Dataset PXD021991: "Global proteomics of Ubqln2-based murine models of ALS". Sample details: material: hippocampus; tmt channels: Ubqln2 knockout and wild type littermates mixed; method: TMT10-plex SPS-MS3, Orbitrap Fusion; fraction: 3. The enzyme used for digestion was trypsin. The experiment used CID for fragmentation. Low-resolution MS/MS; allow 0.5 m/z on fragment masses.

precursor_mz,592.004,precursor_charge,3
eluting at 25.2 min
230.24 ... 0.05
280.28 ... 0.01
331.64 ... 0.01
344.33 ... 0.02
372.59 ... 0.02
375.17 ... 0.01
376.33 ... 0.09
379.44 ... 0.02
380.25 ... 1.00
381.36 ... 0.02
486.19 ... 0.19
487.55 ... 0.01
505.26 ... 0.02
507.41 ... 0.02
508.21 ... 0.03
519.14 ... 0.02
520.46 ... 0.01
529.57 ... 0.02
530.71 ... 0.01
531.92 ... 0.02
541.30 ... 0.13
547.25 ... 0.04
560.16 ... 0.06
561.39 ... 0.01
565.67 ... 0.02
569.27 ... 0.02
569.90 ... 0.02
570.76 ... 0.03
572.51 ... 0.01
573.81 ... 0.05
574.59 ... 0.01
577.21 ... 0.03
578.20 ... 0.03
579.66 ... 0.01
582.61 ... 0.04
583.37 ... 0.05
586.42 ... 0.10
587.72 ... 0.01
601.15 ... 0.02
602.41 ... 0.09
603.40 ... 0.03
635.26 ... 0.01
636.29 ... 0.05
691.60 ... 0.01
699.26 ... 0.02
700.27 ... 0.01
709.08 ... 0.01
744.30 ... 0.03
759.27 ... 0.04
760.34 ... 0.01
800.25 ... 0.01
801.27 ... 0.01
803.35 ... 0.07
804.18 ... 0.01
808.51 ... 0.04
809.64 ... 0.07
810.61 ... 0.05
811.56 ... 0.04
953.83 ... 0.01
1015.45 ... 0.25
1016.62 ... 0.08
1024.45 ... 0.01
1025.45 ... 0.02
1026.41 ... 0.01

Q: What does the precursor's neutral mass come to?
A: Multiplying (m/z − 1.00728) by 3 gives a neutral mass of 1772.990 Da.

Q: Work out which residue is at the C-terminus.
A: Lysine (K)

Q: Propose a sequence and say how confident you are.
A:
* [TMT6plex]-K[TMT6plex]GDPDSNPEK[TMT6plex] (near certain)

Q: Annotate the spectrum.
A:
376.33  y1
380.25  b3(2+)
486.19  b5(2+)
508.21  y7(2+)
602.41  y3
603.40  y3 M+1
759.27  b3
760.34  b3 M+1
803.35  y5
804.18  y5 M+1
1015.45  y7
1016.62  y7 M+1